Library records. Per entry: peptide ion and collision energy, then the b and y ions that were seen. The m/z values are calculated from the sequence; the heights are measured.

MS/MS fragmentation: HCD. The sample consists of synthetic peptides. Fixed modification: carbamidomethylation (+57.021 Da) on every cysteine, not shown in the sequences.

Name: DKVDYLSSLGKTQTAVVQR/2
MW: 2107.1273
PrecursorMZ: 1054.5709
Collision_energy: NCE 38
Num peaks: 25
175.119 52 y_1+
244.129 44 b_2+
303.178 17 y_2+
343.198 42 b_3+
402.246 21 y_3+
458.225 44 b_4+
501.314 13 y_4+
515.804 4 y_9++
544.315 6 y_10++
572.352 15 y_5+
621.288 14 b_5+
673.399 17 y_6+
687.889 7 y_13++
734.372 8 b_6+
801.458 22 y_7+
821.404 6 b_7+
825.962 4 y_15++
902.505 45 y_8+
903.486 10 b_17++
1030.600 23 y_9+
1087.622 100 y_10+
1200.706 31 y_11+
1287.738 37 y_12+
1374.770 61 y_13+
1487.854 18 y_14+

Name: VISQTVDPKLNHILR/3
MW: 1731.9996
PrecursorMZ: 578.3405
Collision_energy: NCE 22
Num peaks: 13
213.160 21 b_2+
300.192 2 b_3+
428.250 1 b_4+
495.814 28 y_8++
529.298 1 b_5+
553.327 3 y_9++
602.862 6 y_10++
653.385 12 y_11++
717.415 6 y_12++
743.393 5 b_7+
760.931 100 y_13++
817.473 6 y_14++
990.621 3 y_8+

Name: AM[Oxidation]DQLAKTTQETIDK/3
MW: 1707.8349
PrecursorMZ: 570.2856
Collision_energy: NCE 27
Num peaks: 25
147.113 5 y_1+
219.080 14 b_2+
262.140 7 y_2+
334.107 5 b_3+
375.224 3 y_3+
417.714 1 y_7++
462.165 3 b_4+
468.238 1 y_8++
476.271 4 y_4+
532.285 7 y_9++
567.804 15 y_10++
575.249 5 b_5+
605.314 7 y_5+
624.346 16 y_11++
646.286 4 b_6+
667.816 1 b_12++
688.375 14 y_12++
733.373 8 y_6+
745.888 100 y_13++
819.406 11 y_14++
834.420 8 y_7+
875.429 1 b_8+
935.468 12 y_8+
1063.563 3 y_9+
1134.600 4 y_10+

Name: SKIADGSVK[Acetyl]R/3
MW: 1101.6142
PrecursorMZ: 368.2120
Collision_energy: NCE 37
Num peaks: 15
173.116 1 y_2++
175.119 42 y_1+
216.134 18 b_2+
222.650 5 y_3++
258.145 3 b_5++
329.218 8 b_3+
345.224 100 y_2+
400.255 7 b_4+
444.293 42 y_3+
515.282 1 b_5+
531.325 12 y_4+
572.304 3 b_6+
588.346 11 y_5+
703.373 3 y_6+
774.410 3 y_7+

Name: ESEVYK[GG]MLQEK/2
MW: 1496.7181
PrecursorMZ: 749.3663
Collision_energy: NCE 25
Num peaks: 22
147.113 10 y_1+
217.082 6 b_2+
276.155 18 y_2+
346.124 33 b_3+
404.214 23 y_3+
445.193 14 b_4+
517.298 20 y_4+
527.273 20 y_7++
576.808 13 y_8++
608.256 5 b_5+
641.329 15 y_9++
648.339 45 y_5+
684.845 13 y_10++
850.394 11 b_6+
890.476 50 y_6+
981.435 4 b_7+
1053.540 100 y_7+
1094.519 11 b_8+
1152.608 29 y_8+
1222.577 4 b_9+
1281.651 3 y_9+
1351.620 4 b_10+

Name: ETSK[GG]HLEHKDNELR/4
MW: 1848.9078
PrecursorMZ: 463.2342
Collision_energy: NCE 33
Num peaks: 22
175.119 16 y_1+
231.098 2 b_2+
288.203 44 y_2+
385.204 11 y_9+++
387.709 25 y_6++
417.246 9 y_3+
430.890 14 y_10+++
456.238 61 y_7++
511.602 3 y_11+++
520.760 19 y_8++
531.289 40 y_4+
540.613 20 y_12+++
574.296 19 y_13+++
577.302 45 y_9++
645.831 53 y_10++
646.315 100 y_5+
766.900 2 y_11++
774.410 32 y_6+
810.410 2 b_6+
911.469 8 y_7+
1040.512 6 y_8+
1153.596 3 y_9+

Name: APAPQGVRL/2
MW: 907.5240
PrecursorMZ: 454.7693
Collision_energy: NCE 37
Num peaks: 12
169.097 64 b_2+
240.134 11 b_3+
288.203 3 y_2+
335.206 62 y_6++
370.724 3 y_7++
387.271 1 y_3+
419.251 3 y_8++
444.293 26 y_4+
572.352 28 y_5+
669.404 100 y_6+
740.441 42 y_7+
837.494 7 y_8+

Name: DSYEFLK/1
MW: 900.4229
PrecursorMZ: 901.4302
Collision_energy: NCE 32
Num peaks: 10
147.113 24 y_1+
203.066 5 b_2+
260.197 33 y_2+
366.130 30 b_3+
407.265 57 y_3+
495.172 100 b_4+
536.308 14 y_4+
642.241 30 b_5+
699.371 7 y_5+
786.403 12 y_6+

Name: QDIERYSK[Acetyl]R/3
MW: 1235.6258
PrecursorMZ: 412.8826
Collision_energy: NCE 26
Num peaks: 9
175.119 5 y_1+
244.093 2 b_2+
345.224 5 y_2+
376.214 43 y_5++
440.735 100 y_6++
497.277 61 y_7++
531.764 2 b_8++
554.791 40 y_8++
595.320 10 y_4+

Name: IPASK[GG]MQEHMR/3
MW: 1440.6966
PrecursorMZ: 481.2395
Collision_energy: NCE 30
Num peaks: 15
175.119 10 y_1+
211.144 3 b_2+
222.113 3 y_3++
306.159 10 y_2+
416.184 2 y_6++
443.218 17 y_3+
537.253 10 y_7++
572.261 19 y_4+
580.769 44 y_8++
616.287 54 y_9++
664.814 100 y_10++
700.320 17 y_5+
831.360 19 y_6+
1160.530 7 y_8+
1231.567 2 y_9+

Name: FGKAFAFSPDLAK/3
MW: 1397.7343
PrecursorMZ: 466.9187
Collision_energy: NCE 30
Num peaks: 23
147.113 12 y_1+
205.097 3 b_2+
218.150 13 y_2+
272.160 45 y_5++
311.671 3 b_6++
315.676 9 y_6++
331.234 23 y_3+
333.192 6 b_3+
385.205 5 b_7++
404.229 12 b_4+
428.721 3 b_8++
446.261 21 y_4+
543.314 100 y_5+
551.298 16 b_5+
622.335 54 b_6+
626.340 4 y_12++
630.346 61 y_6+
769.403 18 b_7+
777.414 18 y_7+
848.451 5 y_8+
856.435 3 b_8+
995.520 3 y_9+
1066.557 3 y_10+